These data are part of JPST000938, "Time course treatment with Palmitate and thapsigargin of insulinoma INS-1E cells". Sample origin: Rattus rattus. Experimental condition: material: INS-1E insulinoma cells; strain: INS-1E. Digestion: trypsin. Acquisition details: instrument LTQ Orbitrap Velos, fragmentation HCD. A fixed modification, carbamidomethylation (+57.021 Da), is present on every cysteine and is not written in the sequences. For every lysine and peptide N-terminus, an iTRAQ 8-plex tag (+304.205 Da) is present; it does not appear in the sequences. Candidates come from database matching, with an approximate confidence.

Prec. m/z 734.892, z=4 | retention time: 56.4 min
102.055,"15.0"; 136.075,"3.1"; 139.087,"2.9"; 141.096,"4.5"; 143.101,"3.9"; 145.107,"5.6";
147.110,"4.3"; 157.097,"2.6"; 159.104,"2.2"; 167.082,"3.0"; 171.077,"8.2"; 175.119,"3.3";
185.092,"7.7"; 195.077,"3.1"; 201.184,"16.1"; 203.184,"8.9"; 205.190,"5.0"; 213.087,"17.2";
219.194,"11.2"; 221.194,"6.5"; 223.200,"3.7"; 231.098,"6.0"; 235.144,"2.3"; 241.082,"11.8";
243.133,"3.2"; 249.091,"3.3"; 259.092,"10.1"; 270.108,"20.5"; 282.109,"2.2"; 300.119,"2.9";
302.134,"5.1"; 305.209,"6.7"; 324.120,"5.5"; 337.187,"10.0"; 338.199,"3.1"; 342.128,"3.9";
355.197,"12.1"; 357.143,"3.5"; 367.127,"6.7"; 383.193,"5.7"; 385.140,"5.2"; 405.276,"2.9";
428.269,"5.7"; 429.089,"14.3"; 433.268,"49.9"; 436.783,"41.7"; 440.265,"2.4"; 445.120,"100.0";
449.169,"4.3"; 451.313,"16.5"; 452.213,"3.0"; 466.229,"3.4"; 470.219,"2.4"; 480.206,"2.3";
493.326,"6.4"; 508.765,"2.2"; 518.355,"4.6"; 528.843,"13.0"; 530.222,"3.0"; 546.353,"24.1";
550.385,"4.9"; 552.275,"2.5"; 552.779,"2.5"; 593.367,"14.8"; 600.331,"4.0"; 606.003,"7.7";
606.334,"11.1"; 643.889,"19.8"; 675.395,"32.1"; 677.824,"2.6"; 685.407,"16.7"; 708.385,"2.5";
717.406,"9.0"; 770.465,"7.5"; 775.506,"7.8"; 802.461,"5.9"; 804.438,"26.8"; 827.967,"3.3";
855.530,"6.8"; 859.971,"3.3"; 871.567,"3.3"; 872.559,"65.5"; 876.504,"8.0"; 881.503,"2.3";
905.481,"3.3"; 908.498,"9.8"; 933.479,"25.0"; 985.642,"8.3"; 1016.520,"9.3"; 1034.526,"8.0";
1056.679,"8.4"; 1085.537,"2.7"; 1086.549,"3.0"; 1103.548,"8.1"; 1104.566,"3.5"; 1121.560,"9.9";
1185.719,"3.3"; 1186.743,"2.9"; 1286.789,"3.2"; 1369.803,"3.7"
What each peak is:
y1 +K	451.313
y4 +PAR	775.506
y5 +P	872.559
y5^2	436.783
y6 +L	985.642
y6^2	493.326
y7 +A	1056.679
y7^2	528.843
y8 +E	1185.719
y8^2	593.367
y9^2 +T	643.889
y10^2 +M[Oxidation]	717.406
y12^2 +GI	802.461
y13^2 +D	859.971
y14^2 +P	908.498
y14^3	606.003
b1 +Q	433.268
b2 +L	546.353
b3 +E	675.395
b4 +E	804.438
b5 +E	933.479
b6 +T	1034.526
b7 +S	1121.560
y5-NH3	855.530
y5-NH3^2	428.269
y10-CH4SO	1369.803
y10-CH4SO^2	685.407
y12-CH4SO^2	770.465
y13-CH4SO^2	827.967
y14-CH4SO^2	876.504
b6-H2O	1016.520
b7-H2O	1103.548
a1	405.276
a2	518.355
a5	905.481
int SP-CO	157.097
int SP-H2O	167.082
int SP	185.092
int PD	213.087
int ET	231.098
int EE-H2O	241.082
int LE	243.133
int M[Oxidation]T	249.091
int EE	259.092
int PDG	270.108
int SPD-H2O	282.109
int SPD	300.119
int TEA	302.134
int SPDG	357.143
int PDGI	383.193
int M[Oxidation]TEA	449.169
int PDGIM[Oxidation]	530.222
imm(E)	102.055
cleaved tag	305.209
y14^3+i	606.334
b7-H2O+i	1104.566
Shortlist:
1. QLEEETSPDGIM[Oxidation]TEALPPARK [99%]
Matched intensity: 68% | Bonds covered: 17 of 20 | Order not fixed by the main ion series: G10-I11, P18-R20